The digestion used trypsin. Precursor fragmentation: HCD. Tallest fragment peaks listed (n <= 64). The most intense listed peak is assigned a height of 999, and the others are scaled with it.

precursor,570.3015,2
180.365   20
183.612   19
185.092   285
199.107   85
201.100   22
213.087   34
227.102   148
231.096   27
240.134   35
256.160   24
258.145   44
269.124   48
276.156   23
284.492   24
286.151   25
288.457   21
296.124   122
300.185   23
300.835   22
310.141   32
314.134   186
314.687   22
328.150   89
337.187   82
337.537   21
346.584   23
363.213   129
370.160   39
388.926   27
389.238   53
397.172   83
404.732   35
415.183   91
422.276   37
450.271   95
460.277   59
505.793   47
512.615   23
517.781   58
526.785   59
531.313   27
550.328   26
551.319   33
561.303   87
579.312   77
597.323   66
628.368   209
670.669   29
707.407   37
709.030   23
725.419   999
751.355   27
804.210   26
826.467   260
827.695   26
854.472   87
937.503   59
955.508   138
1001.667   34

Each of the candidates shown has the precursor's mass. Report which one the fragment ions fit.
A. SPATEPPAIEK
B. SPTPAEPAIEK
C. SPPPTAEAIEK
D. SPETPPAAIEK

Option D. b and y ion matches: 7 for A, 8 for B, 7 for C and 15 for D.

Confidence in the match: very high
Assigned peaks: {"276.156": "y2", "389.238": "y3", "460.277": "y4", "531.313": "y5", "628.368": "y6", "314.687": "y6²⁺", "725.419": "y7", "363.213": "y7²⁺", "826.467": "y8", "955.508": "y9", "526.785": "y10²⁺", "185.092": "b2", "314.134": "b3", "415.183": "b4", "751.355": "b8", "258.145": "y2-H2O", "707.407": "y7-H2O", "404.732": "y8-H2O²⁺", "937.503": "y9-H2O", "517.781": "y10-H2O²⁺", "296.124": "b3-H2O", "397.172": "b4-H2O", "199.107": "internal TP", "213.087": "internal ET-H2O", "227.102": "internal PE", "231.096": "internal ET", "240.134": "internal PAA", "310.141": "internal PET-H2O", "328.150": "internal PET", "337.187": "internal PPAA", "450.271": "internal PPAAI", "579.312": "internal PPAAIE"}